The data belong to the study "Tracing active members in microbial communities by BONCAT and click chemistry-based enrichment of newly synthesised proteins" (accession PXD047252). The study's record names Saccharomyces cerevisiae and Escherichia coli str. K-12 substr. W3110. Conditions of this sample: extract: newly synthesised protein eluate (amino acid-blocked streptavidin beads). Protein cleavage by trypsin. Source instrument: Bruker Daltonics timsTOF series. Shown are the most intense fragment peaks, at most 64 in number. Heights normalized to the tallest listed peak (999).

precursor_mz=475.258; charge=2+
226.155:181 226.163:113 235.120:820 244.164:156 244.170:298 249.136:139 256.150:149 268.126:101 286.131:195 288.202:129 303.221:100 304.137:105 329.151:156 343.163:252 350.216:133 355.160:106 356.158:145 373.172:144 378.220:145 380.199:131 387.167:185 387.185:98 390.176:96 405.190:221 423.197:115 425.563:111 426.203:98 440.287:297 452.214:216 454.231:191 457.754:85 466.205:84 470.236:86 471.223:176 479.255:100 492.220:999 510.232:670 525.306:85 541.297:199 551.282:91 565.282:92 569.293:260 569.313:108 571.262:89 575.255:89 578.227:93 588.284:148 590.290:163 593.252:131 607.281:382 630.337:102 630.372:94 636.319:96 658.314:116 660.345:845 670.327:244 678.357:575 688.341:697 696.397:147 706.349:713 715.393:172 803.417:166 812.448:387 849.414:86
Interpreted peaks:
- 226.16: y2-H2O
- 235.12: b2
- 244.16: y2
- 304.14: b3-H2O
- 373.17: internal PSTS
- 405.19: b4-H2O
- 423.20: b4
- 440.29: y4
- 492.22: b5-H2O
- 510.23: b5
- 569.29: internal PSTSPV
- 607.28: b6
- 678.36: a7
- 688.34: b7-H2O
- 706.35: b7
- 715.39: y7
- 812.45: y8
Proposed peptides:
  HPSTSPVPK [0.99]
Intensity explained: 50%; Bond coverage: 6 of 8; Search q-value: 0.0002; From protein: Periplasmic oligopeptide-binding protein OppA (oppA, P23843); Species: Escherichia coli; Termini: one end was not made by the enzyme; Residues the ladder does not order: S3-T4, P8-K9